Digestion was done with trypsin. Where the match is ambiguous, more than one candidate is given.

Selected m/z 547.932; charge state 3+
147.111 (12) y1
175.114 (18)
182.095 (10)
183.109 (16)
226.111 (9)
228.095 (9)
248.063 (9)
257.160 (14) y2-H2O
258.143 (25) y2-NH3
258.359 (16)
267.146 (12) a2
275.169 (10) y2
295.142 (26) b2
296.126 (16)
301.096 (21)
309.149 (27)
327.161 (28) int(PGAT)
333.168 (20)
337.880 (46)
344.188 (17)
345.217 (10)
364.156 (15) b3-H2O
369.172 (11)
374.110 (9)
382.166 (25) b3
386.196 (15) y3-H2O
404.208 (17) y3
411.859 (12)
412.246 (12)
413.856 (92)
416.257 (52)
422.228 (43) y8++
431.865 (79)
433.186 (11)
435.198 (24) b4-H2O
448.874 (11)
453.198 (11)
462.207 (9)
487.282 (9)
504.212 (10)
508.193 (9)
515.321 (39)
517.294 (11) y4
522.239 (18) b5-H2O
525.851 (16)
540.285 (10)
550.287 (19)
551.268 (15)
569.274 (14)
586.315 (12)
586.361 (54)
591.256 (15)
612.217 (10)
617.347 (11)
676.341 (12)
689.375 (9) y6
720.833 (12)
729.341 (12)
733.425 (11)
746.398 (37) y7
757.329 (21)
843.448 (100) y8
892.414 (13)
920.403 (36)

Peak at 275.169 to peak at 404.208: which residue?
That is a gap of 129.039, so it matches glutamate (E) (residue mass 129.043).

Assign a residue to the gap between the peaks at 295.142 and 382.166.
Between the peaks lies a gap of 87.024, matching serine (S), for which the residue mass is 87.032.

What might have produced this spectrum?
FFSASC[Carbamidomethyl]VPGATIEQK
Est. probability: 0.99

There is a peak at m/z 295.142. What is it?
For m/z 295.142, the assignment is b2: the first 2 residues (FF), charge 1+.

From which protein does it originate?
Ovotransferrin (P02789), residues 174 to 188 (not unique: other genes encoding it, 2).

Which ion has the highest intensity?
The peak at m/z 843.448 is assigned to y8, which represents the last 8 residues (PGATIEQK), charge 1+.